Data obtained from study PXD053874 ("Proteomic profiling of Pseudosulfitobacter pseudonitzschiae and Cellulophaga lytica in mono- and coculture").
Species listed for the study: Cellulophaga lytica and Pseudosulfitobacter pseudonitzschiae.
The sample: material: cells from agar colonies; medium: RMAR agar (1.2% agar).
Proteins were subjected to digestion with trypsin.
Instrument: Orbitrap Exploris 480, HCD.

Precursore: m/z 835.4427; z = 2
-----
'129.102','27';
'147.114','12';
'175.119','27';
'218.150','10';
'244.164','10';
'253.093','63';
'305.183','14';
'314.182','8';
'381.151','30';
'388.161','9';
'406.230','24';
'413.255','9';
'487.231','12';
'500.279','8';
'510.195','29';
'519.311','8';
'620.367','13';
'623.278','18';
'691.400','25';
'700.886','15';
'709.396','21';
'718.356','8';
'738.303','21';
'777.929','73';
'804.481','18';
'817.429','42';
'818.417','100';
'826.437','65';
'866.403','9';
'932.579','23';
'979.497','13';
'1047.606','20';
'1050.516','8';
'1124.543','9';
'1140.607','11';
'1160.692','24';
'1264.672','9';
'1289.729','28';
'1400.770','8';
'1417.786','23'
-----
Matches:
  DHQELDKIAAITSTK (secure)
Chemical formula: C71H120N20O26
Monoisotopic mass: 1668.8683 Da
Share of listed intensity explained: 65%
Cleavages seen: 10 of 14
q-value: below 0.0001
From protein: Methylmalonyl-CoA mutase (Celly_0245, F0RH42)
Residues: 169-183
Taxon: Cellulophaga lytica
Precursor neutral mass: 1668.871 Da
Peak labels: 777.929 y14 2+; 826.437 precursor-H2O 2+; 253.093 b2; 381.151 b3; 510.195 b4; 1289.729 y12; 129.102 y1-H2O; 691.400 y7; 1160.692 y11; 932.579 y9; 1417.786 y13; 709.396 y13 2+; 738.303 b6; 1047.606 y10; 804.481 y8; 623.278 b5; 700.886 y13-NH3 2+; 979.497 b8; 620.367 y6; 147.114 y1; 866.403 b7; 1050.516 b9; 1400.770 y13-NH3